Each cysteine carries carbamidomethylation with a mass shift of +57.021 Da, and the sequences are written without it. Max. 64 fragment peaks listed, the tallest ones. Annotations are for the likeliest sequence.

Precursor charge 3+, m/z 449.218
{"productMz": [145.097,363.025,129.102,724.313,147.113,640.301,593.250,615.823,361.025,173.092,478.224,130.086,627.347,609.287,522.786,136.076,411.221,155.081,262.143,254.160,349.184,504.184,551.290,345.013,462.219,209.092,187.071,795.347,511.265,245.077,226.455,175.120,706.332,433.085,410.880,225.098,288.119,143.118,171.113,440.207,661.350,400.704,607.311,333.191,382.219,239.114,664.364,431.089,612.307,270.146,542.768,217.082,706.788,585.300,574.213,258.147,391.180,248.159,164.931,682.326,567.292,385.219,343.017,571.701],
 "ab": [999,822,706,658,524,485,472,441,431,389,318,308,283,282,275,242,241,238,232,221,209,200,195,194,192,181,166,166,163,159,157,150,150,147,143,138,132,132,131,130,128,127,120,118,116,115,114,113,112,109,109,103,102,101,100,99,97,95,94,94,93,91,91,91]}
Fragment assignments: 175.120 y1 +R; 349.184 y3 +SS; 478.224 y4 +E; 593.250 y5 +D; 706.332 y6 +L; 254.160 b2 +RP; 382.219 b3 +Q; 511.265 b4 +E; 640.301 b5 +E; 288.119 y5-H2O²⁺; 612.307 a5
Peptide matches:
- RPQEELDESSR (99%)
Chemical formula: C53H88N18O23
Monoisotopic mass: 1344.6270 Da
Share of listed intensity explained: 18%
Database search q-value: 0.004

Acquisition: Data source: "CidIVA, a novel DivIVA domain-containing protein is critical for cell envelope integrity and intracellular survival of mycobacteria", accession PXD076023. Experimental condition: organism: Mycobacterium smegmatis; material: cell lysate immunoprecipitate; treatment: anti-FLAG pull-down; time: 12 h growth. The digestion used trypsin. Instrument: orbitrap, HCD.